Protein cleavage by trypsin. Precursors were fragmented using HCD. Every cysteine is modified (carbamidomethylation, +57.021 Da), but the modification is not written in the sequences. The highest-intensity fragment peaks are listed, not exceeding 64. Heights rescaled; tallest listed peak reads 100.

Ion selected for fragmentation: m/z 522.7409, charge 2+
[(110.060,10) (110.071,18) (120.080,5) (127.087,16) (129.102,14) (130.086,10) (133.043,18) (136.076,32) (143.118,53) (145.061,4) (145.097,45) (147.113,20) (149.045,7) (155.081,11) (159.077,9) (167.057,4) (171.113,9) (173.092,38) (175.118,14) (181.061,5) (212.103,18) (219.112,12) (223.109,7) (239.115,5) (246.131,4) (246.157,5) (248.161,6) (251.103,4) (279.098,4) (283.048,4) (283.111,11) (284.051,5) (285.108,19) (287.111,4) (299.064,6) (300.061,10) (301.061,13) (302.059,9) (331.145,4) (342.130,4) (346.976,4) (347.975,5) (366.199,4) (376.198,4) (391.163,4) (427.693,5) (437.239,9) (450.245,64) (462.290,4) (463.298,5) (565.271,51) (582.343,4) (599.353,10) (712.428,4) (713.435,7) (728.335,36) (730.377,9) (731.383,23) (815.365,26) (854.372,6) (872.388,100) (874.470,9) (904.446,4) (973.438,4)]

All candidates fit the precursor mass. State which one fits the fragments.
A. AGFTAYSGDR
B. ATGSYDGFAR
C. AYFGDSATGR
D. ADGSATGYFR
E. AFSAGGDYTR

(B)

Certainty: 99%
What each peak is: 175.118 [y1] | 246.157 [y2] | 450.245 [y4] | 565.271 [y5] | 728.335 [y6] | 815.365 [y7] | 872.388 [y8] | 973.438 [y9] | 173.092 [b2] | 376.198 [y3-NH3] | 854.372 [y8-H2O] | 427.693 [y8-H2O²⁺] | 155.081 [b2-H2O] | 212.103 [b3-H2O] | 145.097 [a2] | 145.061 [internal GS] | 159.077 [internal TG] | 219.112 [internal FA] | 223.109 [internal SY-CO] | 251.103 [internal SY] | 279.098 [internal YD] | 391.163 [internal DGFA] | 120.080 [imm(F)] | 136.076 [imm(Y)]